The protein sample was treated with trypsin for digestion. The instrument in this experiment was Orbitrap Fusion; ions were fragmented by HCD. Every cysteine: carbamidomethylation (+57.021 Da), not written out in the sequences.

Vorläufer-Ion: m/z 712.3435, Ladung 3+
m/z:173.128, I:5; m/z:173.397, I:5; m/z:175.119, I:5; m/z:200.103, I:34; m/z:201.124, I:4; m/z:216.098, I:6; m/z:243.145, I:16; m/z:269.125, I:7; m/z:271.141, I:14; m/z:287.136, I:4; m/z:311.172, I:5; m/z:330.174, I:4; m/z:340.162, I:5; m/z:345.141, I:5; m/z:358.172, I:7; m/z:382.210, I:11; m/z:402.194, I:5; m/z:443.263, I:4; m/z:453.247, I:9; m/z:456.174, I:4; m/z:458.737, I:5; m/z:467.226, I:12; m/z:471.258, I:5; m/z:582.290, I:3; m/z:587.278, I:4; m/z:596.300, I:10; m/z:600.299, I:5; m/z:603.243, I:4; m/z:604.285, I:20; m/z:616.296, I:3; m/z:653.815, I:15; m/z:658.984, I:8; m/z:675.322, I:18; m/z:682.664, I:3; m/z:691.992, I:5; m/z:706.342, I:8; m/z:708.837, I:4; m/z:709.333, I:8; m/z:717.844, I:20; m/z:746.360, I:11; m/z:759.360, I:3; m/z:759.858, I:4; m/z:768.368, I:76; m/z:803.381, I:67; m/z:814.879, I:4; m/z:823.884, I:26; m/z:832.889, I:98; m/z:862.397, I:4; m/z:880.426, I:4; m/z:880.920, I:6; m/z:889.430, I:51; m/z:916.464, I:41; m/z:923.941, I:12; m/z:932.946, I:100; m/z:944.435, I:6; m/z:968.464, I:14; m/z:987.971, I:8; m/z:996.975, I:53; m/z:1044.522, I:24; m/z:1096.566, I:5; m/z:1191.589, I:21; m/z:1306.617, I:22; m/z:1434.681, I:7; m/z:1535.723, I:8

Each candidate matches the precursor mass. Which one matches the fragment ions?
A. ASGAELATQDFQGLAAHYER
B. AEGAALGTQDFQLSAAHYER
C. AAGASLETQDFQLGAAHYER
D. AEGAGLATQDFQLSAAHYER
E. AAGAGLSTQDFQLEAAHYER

It is C, AAGASLETQDFQLGAAHYER.

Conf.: 99%
Annotated peaks: 175.119 [y1]; 467.226 [y3]; 604.285 [y4]; 675.322 [y5]; 746.360 [y6]; 803.381 [y7]; 402.194 [y7++]; 916.464 [y8]; 458.737 [y8++]; 1044.522 [y9]; 1191.589 [y10]; 596.300 [y10++]; 1306.617 [y11]; 653.815 [y11++]; 1434.681 [y12]; 717.844 [y12++]; 1535.723 [y13]; 768.368 [y13++]; 832.889 [y14++]; 889.430 [y15++]; 932.946 [y16++]; 968.464 [y17++]; 996.975 [y18++]; 200.103 [b3]; 271.141 [b4]; 358.172 [b5]; 471.258 [b6]; 600.299 [b7]; 944.435 [b10]; 287.136 [y2-NH3]; 708.837 [y12-H2O++]; 709.333 [y12-NH3++]; 759.360 [y13-H2O++]; 759.858 [y13-NH3++]; 823.884 [y14-H2O++]; 880.426 [y15-H2O++]; 880.920 [y15-NH3++]; 923.941 [y16-H2O++]; 987.971 [y18-H2O++]; 340.162 [b5-H2O]; 453.247 [b6-H2O]; 582.290 [b7-H2O]; 243.145 [a4]; 443.263 [a6]; 706.342 [precursor-H2O+++]; 173.128 [int SL-CO]; 201.124 [int SL]; 216.098 [int GAS]; 345.141 [int TQD]